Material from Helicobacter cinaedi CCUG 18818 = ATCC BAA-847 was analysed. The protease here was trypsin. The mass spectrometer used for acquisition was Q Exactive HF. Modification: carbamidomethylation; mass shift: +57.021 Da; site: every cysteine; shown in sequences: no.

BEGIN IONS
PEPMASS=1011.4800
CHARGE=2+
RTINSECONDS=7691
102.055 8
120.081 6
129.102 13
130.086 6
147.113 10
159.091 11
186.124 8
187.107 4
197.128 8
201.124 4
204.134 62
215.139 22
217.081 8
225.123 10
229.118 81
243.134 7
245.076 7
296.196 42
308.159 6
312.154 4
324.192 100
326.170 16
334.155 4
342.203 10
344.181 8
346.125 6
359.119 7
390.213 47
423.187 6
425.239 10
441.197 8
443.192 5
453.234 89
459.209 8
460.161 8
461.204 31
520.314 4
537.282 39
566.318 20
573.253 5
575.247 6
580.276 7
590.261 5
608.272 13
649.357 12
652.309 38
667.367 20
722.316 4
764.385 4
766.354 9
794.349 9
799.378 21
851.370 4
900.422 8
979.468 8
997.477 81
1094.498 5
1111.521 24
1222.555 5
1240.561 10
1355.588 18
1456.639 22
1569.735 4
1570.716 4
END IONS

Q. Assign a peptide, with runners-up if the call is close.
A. [-17.0265]-QLVELTDENPTFDFWGK
Est. probability: 0.99

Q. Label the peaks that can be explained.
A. 102.055 = imm(E) | 120.081 = imm(F) | 129.102 = y1-H2O | 130.086 = y1-NH3 | 147.113 = y1 | 159.091 = imm(W) | 186.124 = y2-H2O | 187.107 = y2-NH3 | 197.128 = a2 | 201.124 = int(VE-CO) | 204.134 = y2 | 215.139 = int(LT) | 217.081 = int(TD) | 225.123 = b2 | 229.118 = int(VE) | 243.134 = int(EL) | 245.076 = int(DE) | 296.196 = a3 | 324.192 = b3 | 326.170 = int(ELT-H2O) | 334.155 = int(FW) | 342.203 = int(LVE) | 344.181 = int(ELT) | 346.125 = int(TDE) | 359.119 = int(DEN) | 390.213 = y3 | 425.239 = a4 | 453.234 = b4 | 459.209 = int(ELTD) | 461.204 = int(PTFD) | 537.282 = y4 | 566.318 = b5 | 608.272 = int(PTFDF) | 649.357 = b6-H2O | 652.309 = y5 | 667.367 = b6 | 764.385 = b7-H2O | 794.349 = int(PTFDFW) | 799.378 = y6 | 900.422 = y7 | 979.468 = y8-H2O | 997.477 = y8 | 1094.498 = y9-NH3 | 1111.521 = y9 | 1222.555 = y10-H2O | 1240.561 = y10 | 1355.588 = y11 | 1456.639 = y12 | 1569.735 = y13

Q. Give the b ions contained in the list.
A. b2, b3, b4, b5 and b6.

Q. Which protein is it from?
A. nitrite reductase (cytochrome; ammonia-forming) (HCBAA847_0635, A0AAI8MI23), residues 43 to 59 (not unique: other genes encoding it, 1).

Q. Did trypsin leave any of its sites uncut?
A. No site was missed.